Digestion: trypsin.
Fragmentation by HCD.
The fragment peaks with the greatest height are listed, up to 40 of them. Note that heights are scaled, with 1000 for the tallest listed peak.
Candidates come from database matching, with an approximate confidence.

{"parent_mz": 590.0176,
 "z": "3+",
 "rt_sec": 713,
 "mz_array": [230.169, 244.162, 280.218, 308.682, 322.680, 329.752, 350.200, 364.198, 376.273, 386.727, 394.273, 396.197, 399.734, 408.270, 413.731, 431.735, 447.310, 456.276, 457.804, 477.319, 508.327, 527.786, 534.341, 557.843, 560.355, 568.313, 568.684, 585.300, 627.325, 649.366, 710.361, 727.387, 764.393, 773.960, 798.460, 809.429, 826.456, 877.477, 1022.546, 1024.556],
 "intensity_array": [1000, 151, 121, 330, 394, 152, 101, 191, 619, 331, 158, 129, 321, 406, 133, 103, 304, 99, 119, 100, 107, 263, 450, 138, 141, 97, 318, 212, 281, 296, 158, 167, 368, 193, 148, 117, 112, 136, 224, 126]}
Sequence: (tmt)-K(tmt)VEVTEM(ox)TK(tmt) (highly likely, 90%)
Calculated mass: 1767.0421 Da; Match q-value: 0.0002; Residues the ladder does not order: K1-E3, E6-M7
Fragment ions: 376.27 (y1) | 477.32 (y2) | 408.27 (b3(2+)) | 457.80 (b4(2+)) | 508.33 (b5(2+)) | 560.36 (y3-64) | 568.68 (prec-64(3+)) | 230.17 (intact tag)